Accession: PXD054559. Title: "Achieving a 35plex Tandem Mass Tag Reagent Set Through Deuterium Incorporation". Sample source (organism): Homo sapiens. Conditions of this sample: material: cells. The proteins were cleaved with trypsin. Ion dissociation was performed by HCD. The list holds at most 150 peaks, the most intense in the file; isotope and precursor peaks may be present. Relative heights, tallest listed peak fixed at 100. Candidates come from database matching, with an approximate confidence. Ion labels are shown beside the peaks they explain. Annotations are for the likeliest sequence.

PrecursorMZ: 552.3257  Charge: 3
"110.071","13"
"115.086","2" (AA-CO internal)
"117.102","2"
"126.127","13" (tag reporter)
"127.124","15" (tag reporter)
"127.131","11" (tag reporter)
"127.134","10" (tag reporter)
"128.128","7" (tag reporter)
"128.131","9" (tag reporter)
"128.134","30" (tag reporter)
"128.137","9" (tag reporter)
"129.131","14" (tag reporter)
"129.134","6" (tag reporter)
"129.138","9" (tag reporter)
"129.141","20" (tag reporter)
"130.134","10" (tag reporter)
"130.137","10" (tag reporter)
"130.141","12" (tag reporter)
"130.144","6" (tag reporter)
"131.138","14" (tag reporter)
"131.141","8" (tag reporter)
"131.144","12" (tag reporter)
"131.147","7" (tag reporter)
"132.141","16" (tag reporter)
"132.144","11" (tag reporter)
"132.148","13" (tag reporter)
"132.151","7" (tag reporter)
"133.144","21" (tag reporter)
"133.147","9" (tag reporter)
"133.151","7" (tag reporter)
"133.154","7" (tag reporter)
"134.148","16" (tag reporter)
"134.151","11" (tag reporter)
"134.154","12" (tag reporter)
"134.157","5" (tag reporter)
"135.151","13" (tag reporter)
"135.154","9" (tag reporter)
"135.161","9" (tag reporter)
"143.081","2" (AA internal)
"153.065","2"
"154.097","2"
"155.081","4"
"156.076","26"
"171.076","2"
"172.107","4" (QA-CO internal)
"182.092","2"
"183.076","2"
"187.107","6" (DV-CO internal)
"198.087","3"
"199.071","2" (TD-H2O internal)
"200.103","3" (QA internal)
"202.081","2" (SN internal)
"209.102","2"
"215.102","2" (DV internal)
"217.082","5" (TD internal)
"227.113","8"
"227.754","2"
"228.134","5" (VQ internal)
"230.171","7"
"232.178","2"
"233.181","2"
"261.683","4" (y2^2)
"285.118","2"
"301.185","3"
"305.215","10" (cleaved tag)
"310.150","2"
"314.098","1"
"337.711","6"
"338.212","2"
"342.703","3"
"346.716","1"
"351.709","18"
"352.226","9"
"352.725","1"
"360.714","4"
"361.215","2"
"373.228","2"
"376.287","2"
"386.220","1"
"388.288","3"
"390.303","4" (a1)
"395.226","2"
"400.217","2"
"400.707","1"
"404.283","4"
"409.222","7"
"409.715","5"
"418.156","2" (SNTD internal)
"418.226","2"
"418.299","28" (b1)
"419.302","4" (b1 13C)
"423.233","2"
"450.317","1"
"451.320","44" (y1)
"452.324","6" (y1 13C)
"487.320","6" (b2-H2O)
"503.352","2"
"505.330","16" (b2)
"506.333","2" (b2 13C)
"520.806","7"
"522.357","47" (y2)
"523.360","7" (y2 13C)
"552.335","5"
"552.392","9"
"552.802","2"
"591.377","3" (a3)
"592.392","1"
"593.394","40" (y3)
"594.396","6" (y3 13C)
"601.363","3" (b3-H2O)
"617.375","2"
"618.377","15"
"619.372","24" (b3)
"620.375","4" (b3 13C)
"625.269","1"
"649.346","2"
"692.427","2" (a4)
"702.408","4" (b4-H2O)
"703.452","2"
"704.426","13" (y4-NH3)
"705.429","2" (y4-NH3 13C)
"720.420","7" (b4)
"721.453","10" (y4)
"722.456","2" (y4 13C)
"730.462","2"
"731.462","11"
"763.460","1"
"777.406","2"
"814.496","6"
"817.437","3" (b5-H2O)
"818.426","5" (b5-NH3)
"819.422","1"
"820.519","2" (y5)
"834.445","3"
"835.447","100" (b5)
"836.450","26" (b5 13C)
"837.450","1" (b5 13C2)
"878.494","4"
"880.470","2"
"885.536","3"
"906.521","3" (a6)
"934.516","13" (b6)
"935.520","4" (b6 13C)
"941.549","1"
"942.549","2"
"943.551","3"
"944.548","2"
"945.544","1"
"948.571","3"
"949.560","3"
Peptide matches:
  (+304.21)-LSNTDVQAAK(+304.21) - very strong, 99%
PTMs: a TMTpro tag on the N-terminus and a TMTpro tag on K10
Molecular formula: C59[13C]14H125N15[15N]4O23
Calculated mass: 1653.9547 Da
Error: +0.4 ppm
Intensity explained: 76%
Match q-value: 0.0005
Protein: Cytochrome b-c1 complex subunit 2, mitochondrial (UQCRC2, P22695)
Protein's organism: Homo sapiens
Neutral mass: 1653.955 Da
Residues whose order the peaks leave open: none